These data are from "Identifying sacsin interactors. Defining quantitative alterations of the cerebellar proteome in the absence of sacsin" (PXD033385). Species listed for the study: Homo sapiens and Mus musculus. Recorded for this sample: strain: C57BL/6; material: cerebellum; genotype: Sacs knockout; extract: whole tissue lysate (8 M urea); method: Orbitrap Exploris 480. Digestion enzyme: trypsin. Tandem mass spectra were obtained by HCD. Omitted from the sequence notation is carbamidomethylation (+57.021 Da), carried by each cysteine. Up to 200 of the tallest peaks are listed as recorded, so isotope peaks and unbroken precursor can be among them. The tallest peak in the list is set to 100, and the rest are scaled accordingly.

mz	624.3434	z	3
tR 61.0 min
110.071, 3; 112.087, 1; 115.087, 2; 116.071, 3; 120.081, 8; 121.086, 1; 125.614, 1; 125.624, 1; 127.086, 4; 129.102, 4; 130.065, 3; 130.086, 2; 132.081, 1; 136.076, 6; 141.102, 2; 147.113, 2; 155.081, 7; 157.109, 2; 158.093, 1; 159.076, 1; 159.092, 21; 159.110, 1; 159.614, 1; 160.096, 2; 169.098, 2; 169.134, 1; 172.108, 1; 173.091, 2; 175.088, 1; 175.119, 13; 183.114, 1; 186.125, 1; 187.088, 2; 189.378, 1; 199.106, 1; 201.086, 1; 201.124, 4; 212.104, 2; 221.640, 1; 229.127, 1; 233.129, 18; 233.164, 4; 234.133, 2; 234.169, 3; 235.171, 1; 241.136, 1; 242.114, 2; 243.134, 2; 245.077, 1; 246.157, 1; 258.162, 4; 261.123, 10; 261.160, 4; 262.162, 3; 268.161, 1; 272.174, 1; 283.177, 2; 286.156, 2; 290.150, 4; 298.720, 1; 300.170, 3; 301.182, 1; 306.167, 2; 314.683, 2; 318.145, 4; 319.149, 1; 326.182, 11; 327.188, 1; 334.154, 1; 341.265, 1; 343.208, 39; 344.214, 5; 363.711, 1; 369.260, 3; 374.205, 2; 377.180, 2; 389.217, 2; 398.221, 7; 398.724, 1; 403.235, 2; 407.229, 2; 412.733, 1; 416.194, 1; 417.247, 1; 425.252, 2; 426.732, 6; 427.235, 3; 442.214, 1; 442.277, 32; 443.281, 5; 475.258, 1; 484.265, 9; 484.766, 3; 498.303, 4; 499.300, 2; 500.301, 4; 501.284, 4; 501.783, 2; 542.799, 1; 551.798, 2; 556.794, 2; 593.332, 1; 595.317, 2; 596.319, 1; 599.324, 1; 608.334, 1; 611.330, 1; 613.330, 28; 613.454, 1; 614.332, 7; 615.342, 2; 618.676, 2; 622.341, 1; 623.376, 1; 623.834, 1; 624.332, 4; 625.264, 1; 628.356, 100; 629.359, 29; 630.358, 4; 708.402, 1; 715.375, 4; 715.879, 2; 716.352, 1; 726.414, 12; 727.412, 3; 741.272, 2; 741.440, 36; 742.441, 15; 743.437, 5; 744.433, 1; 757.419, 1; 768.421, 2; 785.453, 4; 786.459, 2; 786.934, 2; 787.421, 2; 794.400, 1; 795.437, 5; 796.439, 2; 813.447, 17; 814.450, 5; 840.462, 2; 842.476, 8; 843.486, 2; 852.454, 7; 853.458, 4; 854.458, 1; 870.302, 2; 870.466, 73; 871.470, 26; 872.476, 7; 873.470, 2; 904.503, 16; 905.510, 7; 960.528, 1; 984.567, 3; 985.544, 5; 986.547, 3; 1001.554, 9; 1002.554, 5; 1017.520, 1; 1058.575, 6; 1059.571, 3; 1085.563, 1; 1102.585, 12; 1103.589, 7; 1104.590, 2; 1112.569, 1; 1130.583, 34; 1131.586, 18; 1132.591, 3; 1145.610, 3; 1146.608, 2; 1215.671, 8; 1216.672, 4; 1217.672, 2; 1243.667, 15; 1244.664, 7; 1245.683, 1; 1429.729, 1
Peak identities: 175.119 y1; 246.157 y2; 343.208 y3; 172.108 y3²⁺; 442.277 y4; 221.640 y4²⁺; 628.356 y5; 314.683 y5²⁺; 741.440 y6; 904.503 y7; 1001.554 y8; 501.284 y8²⁺; 1058.575 y9; 1145.610 y10; 369.260 b3; 498.303 b4; 613.330 b5; 726.414 b6; 363.711 b6²⁺; 813.447 b7; 407.229 b7²⁺; 870.466 b8; 484.265 b9²⁺; 1130.583 b10; 1243.667 b11; 622.341 b11²⁺; 715.375 b12²⁺; 157.109 y1-H2O; 158.093 y1-NH3; 229.127 y2-NH3; 326.182 y3-NH3; 425.252 y4-NH3; 611.330 y5-NH3; 306.167 y5-NH3²⁺; 120.081 b2-NH3²⁺; 595.317 b5-H2O; 708.402 b6-H2O; 795.437 b7-H2O; 398.221 b7-H2O²⁺; 852.454 b8-H2O; 426.732 b8-H2O²⁺; 475.258 b9-H2O²⁺; 1112.569 b10-H2O; 556.794 b10-H2O²⁺; 341.265 a3; 785.453 a7; 842.476 a8; 1102.585 a10; 1215.671 a11; 127.086 internal GP-CO; 141.102 internal PA-CO; 155.081 internal GP; 169.098 internal PA; 183.114 internal LS-H2O; 201.124 internal LS; 233.129 internal PY-CO; 242.114 internal SGP; 243.134 internal IE; 245.077 internal ED; 258.162 internal WV-CO; 261.123 internal PY; 272.174 internal IW-CO; 286.156 internal WV; 300.170 internal IW; 318.145 internal GPY; 374.205 internal PYI; 112.087 R-NH3 immonium; 136.076 Y immonium; 159.092 W immonium; 160.096 W immonium+i; 234.133 internal PY-CO+i; 319.149 internal GPY+i; 327.188 y3-NH3+i; 344.214 y3+i; 398.724 b7-H2O²⁺+i; 427.235 b8-H2O²⁺+i; 443.281 y4+i; 484.766 b9²⁺+i; 501.783 y8²⁺+i; 596.319 b5-H2O+i; 614.332 b5+i; 629.359 y5+i; 630.358 y5+2i; 715.879 b12²⁺+i; 727.412 b6+i; 742.441 y6+i; 786.459 a7+i; 796.439 b7-H2O+i; 814.450 b7+i; 843.486 a8+i; 853.458 b8-H2O+i; 854.458 b8-H2O+2i; 871.470 b8+i; 872.476 b8+2i; 905.510 y7+i; 1002.554 y8+i; 1059.571 y9+i; 1103.589 a10+i; 1104.590 a10+2i; 1131.586 b10+i; 1132.591 b10+2i; 1146.608 y10+i; 1216.672 a11+i; 1217.672 a11+2i; 1244.664 b11+i
Suggested sequence: RVIEDLSGPYIWVPAR
Conf.: 0.99
Other possibilities: -
Theoretical neutral mass: 1870.0101 Da; Error: -0.9 ppm; Intensity explained: 86%; Bonds covered: 13 of 15; Precursor neutral mass: 1870.008 Da; Order not fixed by the main ion series: R1-I3